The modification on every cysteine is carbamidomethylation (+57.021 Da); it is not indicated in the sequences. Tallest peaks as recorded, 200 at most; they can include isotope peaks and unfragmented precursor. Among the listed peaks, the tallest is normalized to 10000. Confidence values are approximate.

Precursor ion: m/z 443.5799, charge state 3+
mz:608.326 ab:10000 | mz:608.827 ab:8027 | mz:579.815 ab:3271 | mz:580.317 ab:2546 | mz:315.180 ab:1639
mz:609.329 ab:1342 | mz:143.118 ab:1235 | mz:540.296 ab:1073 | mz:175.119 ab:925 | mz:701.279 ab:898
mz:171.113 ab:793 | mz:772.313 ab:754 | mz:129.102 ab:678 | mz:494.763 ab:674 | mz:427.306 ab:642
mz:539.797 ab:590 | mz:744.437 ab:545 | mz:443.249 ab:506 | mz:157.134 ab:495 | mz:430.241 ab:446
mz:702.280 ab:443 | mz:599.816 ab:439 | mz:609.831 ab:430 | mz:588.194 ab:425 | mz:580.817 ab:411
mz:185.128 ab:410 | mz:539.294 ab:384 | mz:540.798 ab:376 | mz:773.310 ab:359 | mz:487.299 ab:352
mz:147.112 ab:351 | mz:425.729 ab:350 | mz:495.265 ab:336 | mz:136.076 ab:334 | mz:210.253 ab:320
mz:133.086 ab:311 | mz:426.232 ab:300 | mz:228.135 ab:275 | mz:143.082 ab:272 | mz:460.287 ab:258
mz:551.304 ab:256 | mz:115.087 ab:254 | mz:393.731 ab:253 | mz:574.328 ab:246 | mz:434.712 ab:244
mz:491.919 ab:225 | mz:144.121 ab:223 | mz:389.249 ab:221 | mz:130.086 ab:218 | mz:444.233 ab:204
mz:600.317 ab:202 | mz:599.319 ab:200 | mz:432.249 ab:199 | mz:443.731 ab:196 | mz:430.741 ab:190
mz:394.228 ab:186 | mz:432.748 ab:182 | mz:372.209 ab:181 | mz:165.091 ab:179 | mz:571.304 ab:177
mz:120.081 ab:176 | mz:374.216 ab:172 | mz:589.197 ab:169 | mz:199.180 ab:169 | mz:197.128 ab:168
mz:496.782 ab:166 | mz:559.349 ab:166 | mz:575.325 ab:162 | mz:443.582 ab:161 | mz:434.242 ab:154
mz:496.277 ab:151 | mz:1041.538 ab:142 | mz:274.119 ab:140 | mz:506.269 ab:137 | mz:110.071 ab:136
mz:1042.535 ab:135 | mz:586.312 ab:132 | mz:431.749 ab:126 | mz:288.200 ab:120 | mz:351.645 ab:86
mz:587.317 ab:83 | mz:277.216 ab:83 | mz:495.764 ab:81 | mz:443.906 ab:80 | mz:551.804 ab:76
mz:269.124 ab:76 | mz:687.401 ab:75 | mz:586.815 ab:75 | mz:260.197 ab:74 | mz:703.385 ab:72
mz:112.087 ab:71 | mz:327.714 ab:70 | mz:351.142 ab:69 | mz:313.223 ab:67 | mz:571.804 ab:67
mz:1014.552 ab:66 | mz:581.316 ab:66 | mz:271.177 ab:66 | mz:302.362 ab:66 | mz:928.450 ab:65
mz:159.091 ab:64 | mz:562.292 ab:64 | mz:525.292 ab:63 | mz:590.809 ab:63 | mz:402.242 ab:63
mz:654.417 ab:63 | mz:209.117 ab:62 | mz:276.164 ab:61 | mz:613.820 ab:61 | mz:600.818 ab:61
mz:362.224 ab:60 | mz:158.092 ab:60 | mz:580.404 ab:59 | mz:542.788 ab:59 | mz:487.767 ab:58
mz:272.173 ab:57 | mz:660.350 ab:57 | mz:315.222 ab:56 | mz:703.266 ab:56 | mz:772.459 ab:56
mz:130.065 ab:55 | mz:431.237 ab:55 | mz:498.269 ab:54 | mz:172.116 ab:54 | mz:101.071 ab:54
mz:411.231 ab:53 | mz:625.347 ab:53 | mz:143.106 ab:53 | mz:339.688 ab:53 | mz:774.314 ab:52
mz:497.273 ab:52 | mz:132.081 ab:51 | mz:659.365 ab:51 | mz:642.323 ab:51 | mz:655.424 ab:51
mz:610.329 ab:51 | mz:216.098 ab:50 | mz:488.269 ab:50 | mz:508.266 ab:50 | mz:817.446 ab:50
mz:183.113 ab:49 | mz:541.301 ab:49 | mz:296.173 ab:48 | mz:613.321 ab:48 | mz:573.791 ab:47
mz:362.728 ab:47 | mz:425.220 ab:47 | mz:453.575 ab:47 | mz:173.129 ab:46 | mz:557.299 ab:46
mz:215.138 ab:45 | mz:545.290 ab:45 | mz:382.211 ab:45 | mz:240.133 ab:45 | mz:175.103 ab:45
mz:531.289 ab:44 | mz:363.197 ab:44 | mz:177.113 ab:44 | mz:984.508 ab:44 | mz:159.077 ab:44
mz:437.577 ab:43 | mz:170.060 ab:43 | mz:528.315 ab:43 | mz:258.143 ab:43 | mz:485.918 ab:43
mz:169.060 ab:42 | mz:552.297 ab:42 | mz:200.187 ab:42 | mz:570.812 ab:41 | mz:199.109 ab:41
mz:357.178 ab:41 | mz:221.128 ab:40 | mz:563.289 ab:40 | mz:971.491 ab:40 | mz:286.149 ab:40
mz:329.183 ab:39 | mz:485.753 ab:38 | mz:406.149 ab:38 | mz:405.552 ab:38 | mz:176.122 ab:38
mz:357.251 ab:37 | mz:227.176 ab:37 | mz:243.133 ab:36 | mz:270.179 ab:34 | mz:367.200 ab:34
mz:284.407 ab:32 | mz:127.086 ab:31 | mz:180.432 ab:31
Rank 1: LGGLERENATLR - 99%
Mods: none | Calculated mass: 1327.7208 Da | Mass error: -2.2 ppm | Intensity explained: 61% | Backbone bonds with an ion: 10 of 11 | Protein: TANK-binding kinase 1-binding protein 1 (TBKBP1, A7MCY6) | Neutral mass: 1327.718 Da
Fragment assignments:
112.087  Imm-R-17
143.118  a2
144.121  a2 isotope
158.092  y1-17
171.113  b2
172.116  b2 isotope
175.119  y1
176.122  y1 isotope
197.128  int TL-18
215.138  int TL
228.135  b3
243.133  int LE
271.177  y2-17
286.149  int ER
288.200  y2
357.178  int GGLE
389.249  y3
430.241  y7^2+
430.741  y7^2+ isotope
437.577  prec-18^3+
443.582  prec^3+
460.287  y4
485.753  y8-18^2+
494.763  y8^2+
495.265  y8^2+ isotope
495.764  y8^2+ 2nd isotope
542.788  y9-17^2+
551.304  y9^2+
551.804  y9^2+ isotope
557.299  y5-17
570.812  y10-18^2+
571.304  y10-17^2+
571.804  y10-17^2+ isotope
574.328  y5
579.815  y10^2+
580.317  y10^2+ isotope
580.817  y10^2+ 2nd isotope
581.316  y10^2+ 3rd isotope
599.319  y11-18^2+
599.816  y11-17^2+
600.317  y11-17^2+ isotope
600.818  y11-17^2+ 2nd isotope
608.326  y11^2+
608.827  y11^2+ isotope
609.329  y11^2+ 2nd isotope
609.831  y11^2+ 3rd isotope
971.491  y8-17
1041.538  b10
1042.535  b10 isotope

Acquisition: The sample originates from Homo sapiens. Sample details: material: cultured breast cancer cells. The digest was prepared with trypsin. Which fragmentation method? HCD.